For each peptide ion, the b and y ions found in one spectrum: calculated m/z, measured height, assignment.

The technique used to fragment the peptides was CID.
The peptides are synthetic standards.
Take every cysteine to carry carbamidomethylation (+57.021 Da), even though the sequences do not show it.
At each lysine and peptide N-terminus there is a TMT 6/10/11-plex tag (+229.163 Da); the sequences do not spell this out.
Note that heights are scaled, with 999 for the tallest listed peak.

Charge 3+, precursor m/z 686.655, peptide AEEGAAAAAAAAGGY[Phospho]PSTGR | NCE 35
232.140 = 16 [y2]
301.207 = 16 [b1]
333.188 = 16 [y3]
409.166 = 16 [y7++]
430.250 = 66 [b2]
437.676 = 33 [y8++]
473.195 = 66 [y9++]
508.714 = 33 [y10++]
517.273 = 803 [y5]
544.232 = 49 [y11++]
559.292 = 33 [b3]
579.751 = 33 [y12++]
615.269 = 82 [y13++]
616.314 = 180 [b4]
650.788 = 328 [y14++]
721.825 = 33 [y16++]
750.336 = 33 [y17++]
758.388 = 49 [b6]
760.303 = 213 [y6]
814.857 = 33 [y18++]
817.324 = 737 [y7]
829.425 = 33 [b7]
874.345 = 999 [y8]
879.378 = 16 [y19++]
900.462 = 66 [b8]
945.383 = 197 [y9]
971.500 = 49 [b9]
1016.420 = 66 [y10]
1042.537 = 49 [b10]
1087.457 = 16 [y11]
1113.574 = 98 [b11]
1184.611 = 115 [b12]
1241.632 = 16 [b13]

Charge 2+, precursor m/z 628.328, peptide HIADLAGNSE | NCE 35
235.092 = 60 [y2]
349.135 = 30 [y3]
367.229 = 30 [b1]
390.234 = 120 [b5++]
406.157 = 40 [y4]
425.753 = 160 [b6++]
454.264 = 160 [b7++]
477.194 = 100 [y5]
480.313 = 90 [b2]
511.285 = 400 [b8++]
551.350 = 120 [b3]
554.801 = 999 [b9++]
590.278 = 70 [y6]
666.377 = 140 [b4]
705.305 = 40 [y7]
776.342 = 30 [y8]
779.461 = 260 [b5]
850.498 = 430 [b6]
907.520 = 170 [b7]
1021.563 = 90 [b8]

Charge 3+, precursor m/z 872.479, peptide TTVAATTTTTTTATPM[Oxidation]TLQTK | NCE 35
376.276 = 119 [y1]
477.323 = 143 [y2]
531.334 = 48 [b3]
532.305 = 321 [y7++]
582.828 = 166 [y8++]
602.371 = 24 [b4]
605.382 = 226 [y3]
618.347 = 48 [y9++]
668.871 = 36 [y10++]
673.408 = 166 [b5]
718.466 = 131 [y4]
719.395 = 48 [y11++]
769.919 = 24 [y12++]
774.456 = 71 [b6]
819.514 = 83 [y5]
820.442 = 71 [y13++]
875.504 = 24 [b7]
966.549 = 95 [y6]
976.551 = 71 [b8]
1007.532 = 12 [y17++]
1063.602 = 999 [y7]
1077.599 = 59 [b9]
1164.650 = 488 [y8]
1178.647 = 59 [b10]
1235.687 = 131 [y9]
1279.694 = 59 [b11]
1336.734 = 48 [y10]
1380.742 = 48 [b12]
1437.782 = 12 [y11]
1451.779 = 71 [b13]
1552.827 = 155 [b14]

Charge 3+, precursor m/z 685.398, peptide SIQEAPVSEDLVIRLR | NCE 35
279.198 = 49 [y4++]
288.203 = 73 [y2]
317.202 = 97 [b1]
328.732 = 49 [y5++]
385.274 = 999 [y6++]
430.286 = 219 [b2]
442.787 = 292 [y7++]
444.304 = 97 [y3]
507.309 = 146 [y8++]
550.825 = 97 [y9++]
557.388 = 122 [y4]
558.345 = 414 [b3]
600.359 = 122 [y10++]
648.885 = 317 [y11++]
656.457 = 585 [y5]
687.387 = 97 [b4]
748.925 = 122 [y13++]
758.425 = 828 [b5]
769.541 = 341 [y6]
812.954 = 171 [y14++]
855.477 = 171 [b6]
869.497 = 122 [y15++]
884.568 = 536 [y7]
940.538 = 658 [b15++]
954.546 = 219 [b7]
1013.610 = 73 [y8]
1041.578 = 97 [b8]
1100.642 = 49 [y9]
1170.620 = 97 [b9]
1285.647 = 341 [b10]
1296.763 = 49 [y11]

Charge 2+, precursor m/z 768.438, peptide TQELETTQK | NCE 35
331.218 = 160 [b1]
376.276 = 410 [y1]
459.276 = 230 [b2]
504.334 = 230 [y2]
539.303 = 20 [y7++]
588.319 = 789 [b3]
603.332 = 30 [y8++]
605.382 = 390 [y3]
701.403 = 310 [b4]
706.430 = 999 [y4]
830.446 = 779 [b5]
835.472 = 539 [y5]
931.493 = 270 [b6]
948.556 = 669 [y6]
1032.541 = 210 [b7]
1077.599 = 330 [y7]
1160.600 = 350 [b8]
1205.657 = 360 [y8]

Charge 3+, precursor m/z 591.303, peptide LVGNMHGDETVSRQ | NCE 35
195.608 = 20 [y3++]
303.178 = 20 [y2]
343.254 = 50 [b1]
390.210 = 100 [y3]
441.247 = 360 [b6++]
442.323 = 90 [b2]
469.758 = 240 [b7++]
489.278 = 100 [y4]
499.344 = 60 [b3]
514.741 = 430 [y9++]
527.271 = 350 [b8++]
580.262 = 60 [y10++]
613.387 = 410 [b4]
642.316 = 90 [b10++]
665.794 = 10 [y12++]
691.850 = 50 [b11++]
715.328 = 60 [y13++]
719.368 = 300 [y6]
735.366 = 70 [b12++]
744.428 = 999 [b5]
813.417 = 120 [b13++]
834.395 = 200 [y7]
881.486 = 20 [b6]
891.417 = 969 [y8]
1028.476 = 70 [y9]

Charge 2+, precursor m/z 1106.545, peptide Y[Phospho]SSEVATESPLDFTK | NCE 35
376.276 = 190 [y1]
473.200 = 110 [b1]
477.323 = 130 [y2]
560.232 = 60 [b2]
624.392 = 999 [y3]
647.264 = 50 [b3]
739.419 = 210 [y4]
776.307 = 360 [b4]
852.503 = 60 [y5]
870.449 = 10 [y14++]
875.375 = 609 [b5]
946.412 = 500 [b6]
949.556 = 789 [y6]
1036.588 = 859 [y7]
1047.460 = 80 [b7]
1165.630 = 240 [y8]
1176.502 = 360 [b8]
1263.534 = 110 [b9]
1266.678 = 460 [y9]
1337.715 = 529 [y10]
1360.587 = 20 [b10]
1436.783 = 220 [y11]
1473.671 = 100 [b11]
1565.826 = 40 [y12]
1588.698 = 519 [b12]
1652.858 = 40 [y13]
1735.766 = 50 [b13]
1739.890 = 90 [y14]
1836.814 = 30 [b14]

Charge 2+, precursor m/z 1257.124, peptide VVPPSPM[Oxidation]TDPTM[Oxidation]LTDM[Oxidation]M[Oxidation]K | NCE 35
428.307 = 360 [b2]
525.360 = 20 [b3]
670.347 = 110 [y3]
709.445 = 90 [b5]
785.373 = 20 [y4]
886.421 = 30 [y5]
902.906 = 30 [y13++]
946.422 = 20 [y14++]
953.533 = 20 [b7]
994.948 = 10 [y15++]
999.505 = 20 [y6]
1043.474 = 999 [y16++]
1054.580 = 20 [b8]
1093.009 = 110 [y17++]
1146.541 = 20 [y7]
1169.607 = 509 [b9]
1344.641 = 500 [y9]
1367.708 = 10 [b11]
1459.668 = 30 [y10]
1514.743 = 10 [b12]
1627.827 = 10 [b13]
1804.804 = 80 [y13]
1843.902 = 130 [b15]
1988.889 = 30 [y15]